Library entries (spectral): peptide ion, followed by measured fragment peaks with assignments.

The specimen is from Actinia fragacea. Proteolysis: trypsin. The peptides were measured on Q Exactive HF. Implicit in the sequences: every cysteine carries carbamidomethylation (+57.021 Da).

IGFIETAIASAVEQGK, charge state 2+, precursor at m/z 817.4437
120.080;9999 "F immonium",
318.179;8378 "b3",
1219.630;6933,
1203.612;6518 "y12",
284.122;6327 "int ETA-H2O",
789.407;6093 "y8",
902.488;5092 "y9",
1074.573;4668 "b11",
718.367;4057 "y7",
973.526;3811 "y10",
332.191;3029 "y3",
302.133;2673 "int ETA",
631.337;2392 "y6",
233.164;2306 "int FI-CO",
461.233;2289 "y4",
210.750;2261,
215.101;2137,
610.314;2136,
560.301;2060 "b5",
314.180;1727 "y3-H2O",
187.107;1664 "y2-NH3",
204.133;1604 "y2",
210.787;1549,
403.268;1535 "a4",
1009.492;1533,
714.378;1521 "b7-H2O",
1218.628;1352,
243.133;1318 "int IE",
443.225;1293 "y4-H2O",
447.220;1208 "int GFIE",
315.164;1149 "y3-NH3",
210.763;1059,
431.259;1044 "b4",
1008.490;1003,
601.291;987,
1619.493;930,
515.282;928,
1316.690;917 "y13",
273.157;917,
136.075;912,
261.159;884 "int FI",
402.201;872,
150.326;864,
174.697;861,
230.112;851 "int ASA",
219.798;845,
1320.374;833,
150.319;829,
1171.564;818,
692.410;807,
169.132;803,
397.204;795,
502.302;790,
116.094;776,
191.267;775,
328.544;770,
108.673;766,
121.301;763,
1018.335;732,
121.894;732,
320.094;730,
221.962;721,
158.865;716,
134.100;651
Estimated confidence: very high

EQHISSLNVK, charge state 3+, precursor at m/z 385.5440
377.155;9999 "b3-H2O",
147.112;7538 "y1",
110.071;7187 "H immonium",
360.222;6855 "y3",
129.102;6762 "y1-H2O",
490.238;4399 "b4-H2O",
130.086;4321 "y1-NH3",
462.245;4011,
246.180;3921 "y2",
186.123;3767 "int NV-CO",
244.164;3667,
473.305;3503 "y4",
343.196;3413 "y3-NH3",
560.337;3337 "y5",
647.367;3286 "y6",
231.625;2907,
395.165;2824 "b3",
628.279;2622,
646.290;2549,
129.065;2536,
249.097;2409,
577.268;2138 "b5-H2O",
228.134;2007 "int LN",
266.628;1982,
349.159;1964,
360.129;1835,
210.806;1733,
120.080;1656,
664.300;1642 "b6-H2O",
175.118;1633,
289.138;1590 "b5-H2O++",
214.117;1559 "int NV",
173.128;1534 "int IS-CO",
102.055;1526 "a1",
559.258;1525,
315.164;1471 "int SLN",
280.133;1463,
234.143;1207,
136.075;1155,
445.216;1150,
274.186;1147,
223.154;1147 "int HI-CO",
139.049;1110,
332.134;1066,
280.625;1051,
473.210;1045,
221.102;1039,
629.265;1025,
156.076;947,
228.169;937 "y2-H2O",
585.273;903,
377.181;792,
629.358;778 "y6-H2O",
157.060;767,
251.149;741 "int HI",
226.154;739,
147.076;720,
414.233;706 "int SLNV",
201.122;704 "int IS",
275.141;698,
272.122;696,
181.096;684,
347.225;667,
209.091;655
Estimated confidence: very high

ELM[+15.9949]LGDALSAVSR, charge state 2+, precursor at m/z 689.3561
875.455;9999 "y9",
372.158;9579 "b3-H2O",
750.416;6210,
988.541;5815 "y10",
703.407;3540 "y7",
274.103;3423,
519.288;2917 "y5",
818.436;2656 "y8",
217.081;2319,
120.081;2229,
732.359;2193,
632.369;2075 "y6",
359.191;2064,
136.076;2043,
215.138;1946 "a2",
390.168;1874 "b3",
200.139;1835,
633.293;1828,
861.450;1706,
932.475;1571,
243.133;1435 "b2",
261.126;1335 "int LM[+15.9949]",
175.119;1301 "y1",
991.554;1262,
233.131;1260 "int LM[+15.9949]-CO",
387.186;1236 "int DALS",
129.102;1216,
262.151;1209 "y2",
143.118;1174 "int LG-CO",
812.495;1142,
341.181;1140,
1135.573;1108 "y11",
147.112;972,
441.248;961,
189.086;901,
935.480;876,
845.444;874,
201.123;867 "int LS",
432.255;832 "y4",
228.134;820,
171.076;800,
242.149;793,
860.459;781,
361.218;778 "y3",
648.350;774,
532.245;720,
536.290;706,
326.170;689 "b3-CH4SO",
173.128;684 "int LS-CO",
169.133;682,
133.043;632,
311.170;624,
101.071;601,
485.239;601 "b4-H2O",
433.173;592 "int M[+15.9949]LGD",
235.144;592,
298.175;589,
171.113;578 "int LG",
478.266;576,
110.071;575,
653.362;572,
908.336;564,
197.128;547,
120.048;542
Estimated confidence: very high

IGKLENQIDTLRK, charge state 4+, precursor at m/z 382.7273
517.293;9999,
129.102;8173 "y1-H2O",
632.370;7309 "y5",
219.115;7245,
516.291;7074,
200.139;6943 "y3-NH3++",
537.300;5873,
201.123;5693,
120.081;4929,
155.117;4585,
147.112;4084 "y1",
365.691;3408,
517.342;3015 "y4",
136.075;2817,
537.269;2707,
210.886;2671,
375.183;2490,
626.344;2280,
504.275;2113,
130.086;2097 "y1-NH3",
330.688;2059,
259.150;2018,
317.217;1966,
615.347;1913 "y10++",
580.304;1776,
175.118;1743,
110.071;1716,
670.346;1669,
509.268;1606,
559.314;1544,
183.112;1521,
186.123;1463,
221.111;1442,
170.059;1437,
185.164;1400,
745.450;1367 "y6",
145.097;1329,
650.384;1260,
259.175;1246 "y4++",
255.144;1211,
660.366;1178,
539.234;1149,
159.091;1139,
350.203;1130,
594.323;1120,
653.321;1092,
416.297;1064 "y3",
272.171;1050,
169.096;1016,
278.113;1009,
197.128;999,
141.102;960 "b3-H2O++",
110.096;954,
247.110;937,
243.133;914,
614.357;900 "y5-H2O",
471.184;886,
199.180;864,
143.117;858 "a2",
127.086;835,
316.690;823 "y5++",
344.685;818,
215.138;767,
363.200;734
Estimated confidence: very high